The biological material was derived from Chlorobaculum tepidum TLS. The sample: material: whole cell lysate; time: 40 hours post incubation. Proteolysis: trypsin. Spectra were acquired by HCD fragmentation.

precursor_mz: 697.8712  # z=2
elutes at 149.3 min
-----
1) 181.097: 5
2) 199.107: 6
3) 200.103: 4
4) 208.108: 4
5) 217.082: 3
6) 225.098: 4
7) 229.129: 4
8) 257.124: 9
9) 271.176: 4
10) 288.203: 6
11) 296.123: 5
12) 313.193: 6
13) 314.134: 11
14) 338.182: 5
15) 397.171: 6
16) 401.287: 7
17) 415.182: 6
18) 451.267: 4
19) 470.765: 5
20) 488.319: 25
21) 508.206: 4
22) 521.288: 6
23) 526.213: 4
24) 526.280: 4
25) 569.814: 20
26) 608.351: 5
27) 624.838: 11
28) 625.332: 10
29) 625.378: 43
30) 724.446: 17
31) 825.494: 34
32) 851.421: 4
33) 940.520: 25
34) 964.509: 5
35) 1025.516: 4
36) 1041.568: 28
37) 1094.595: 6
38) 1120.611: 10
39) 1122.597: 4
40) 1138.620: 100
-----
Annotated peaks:
mz,ion
288.203,y2
401.287,y3
488.319,y4
625.378,y5
724.446,y6
825.494,y7
940.520,y8
470.765,y8(2+)
1041.568,y9
521.288,y9(2+)
1138.620,y10
569.814,y10(2+)
257.124,b3
271.176,y2-NH3
608.351,y5-NH3
1120.611,y10-H2O
624.838,y11-H2O(2+)
625.332,y11-NH3(2+)
229.129,a3
181.097,PT-H2O internal
199.107,PT internal
200.103,AQ internal
217.082,TD internal
225.098,HS internal
296.123,PTD-H2O internal
314.134,PTD internal
338.182,TVH internal
415.182,PTDT internal
451.267,HSLI internal
First choice: GAQPTDTVHSLIR, probability 99%
Formula: C59H99N19O20
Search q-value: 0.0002
Source protein: Small ribosomal subunit protein bS16 (rpsP, Q8KD88)
Species: Chlorobaculum tepidum
Stretches of unproven order: G1-Q3, I12-R13